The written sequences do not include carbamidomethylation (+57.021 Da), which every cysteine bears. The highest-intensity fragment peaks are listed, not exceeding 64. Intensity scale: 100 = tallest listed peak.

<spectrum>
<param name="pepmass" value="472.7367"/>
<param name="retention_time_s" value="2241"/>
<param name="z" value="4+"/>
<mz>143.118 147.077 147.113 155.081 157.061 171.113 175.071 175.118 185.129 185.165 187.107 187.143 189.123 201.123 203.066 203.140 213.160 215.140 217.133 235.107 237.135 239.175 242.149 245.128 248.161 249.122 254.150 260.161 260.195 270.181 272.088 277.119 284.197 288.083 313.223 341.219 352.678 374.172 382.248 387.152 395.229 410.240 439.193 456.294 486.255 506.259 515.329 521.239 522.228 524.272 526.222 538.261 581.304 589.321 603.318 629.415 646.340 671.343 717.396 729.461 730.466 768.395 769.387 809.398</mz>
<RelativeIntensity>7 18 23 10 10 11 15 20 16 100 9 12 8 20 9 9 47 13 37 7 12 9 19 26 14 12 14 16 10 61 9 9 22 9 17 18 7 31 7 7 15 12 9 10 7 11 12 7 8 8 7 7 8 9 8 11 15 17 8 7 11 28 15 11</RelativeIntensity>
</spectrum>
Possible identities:
  SSDSVHVGHTIPFEFTK (confidence 0.90)
Mods: none
Elemental formula: C85H126N22O27
Calculated monoisotopic mass: 1886.9163 Da
Share of listed intensity explained: 17%
Bond coverage: 7 of 16
Protein match: Tryptophan--tRNA ligase, cytoplasmic (MMYC01_203168, A0A175W1R1)
Precursor neutral mass: 1886.918 Da
Order not shown by the fragments: D3-I11
Matched peaks: {"a2": 147.077, "y1": 147.113, "b2-H2O": 157.061, "b2": 175.071, "y2": 248.161, "b3-H2O": 272.088, "y3": 395.229, "y4-H2O": 506.259, "y4": 524.272, "y5": 671.343, "y6": 768.395}

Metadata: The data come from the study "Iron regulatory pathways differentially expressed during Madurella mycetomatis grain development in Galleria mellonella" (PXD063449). Organism of origin: Madurella mycetomatis. Recorded for this sample: strain: MM55; material: mycelia; treatment: iron limitation; time: 7 days; medium: iron-deplete yeast nitrogen base with glucose and glutamine, pH 6.5; extract: SDS lysate, FASP tryptic digest. The protease here was trypsin. The mass spectrometer used was Q Exactive, with HCD as the fragmentation method.